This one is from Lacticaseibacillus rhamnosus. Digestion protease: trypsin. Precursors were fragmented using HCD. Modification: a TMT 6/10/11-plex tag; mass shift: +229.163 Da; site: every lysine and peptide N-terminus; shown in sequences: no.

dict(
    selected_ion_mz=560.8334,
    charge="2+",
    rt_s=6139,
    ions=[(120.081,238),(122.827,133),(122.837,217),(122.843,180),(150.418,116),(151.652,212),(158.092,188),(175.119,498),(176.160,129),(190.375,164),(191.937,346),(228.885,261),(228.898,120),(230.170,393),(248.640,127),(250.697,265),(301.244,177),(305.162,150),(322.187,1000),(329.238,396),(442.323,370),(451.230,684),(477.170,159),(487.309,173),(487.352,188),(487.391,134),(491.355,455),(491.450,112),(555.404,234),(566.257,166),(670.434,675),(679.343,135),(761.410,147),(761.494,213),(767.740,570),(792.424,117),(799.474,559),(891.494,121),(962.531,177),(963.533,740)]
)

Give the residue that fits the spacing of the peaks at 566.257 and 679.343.
Subtraction gives 113.086, which matches the residue mass of leucine or isoleucine (L/I) (113.084).

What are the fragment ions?
immonium F 120.081, y1-NH3 158.092, y1 175.119, tag ion 230.170, a1 301.244, y2-NH3 305.162, y2 322.187, b1 329.238, b2 442.323, y3 451.230, b3 555.404, y4 566.257, b4 670.434, y5 679.343, y6 792.424, b5 799.474

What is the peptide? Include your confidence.
  VILN[Deamidated]EFR (99%)

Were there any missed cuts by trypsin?
No, none.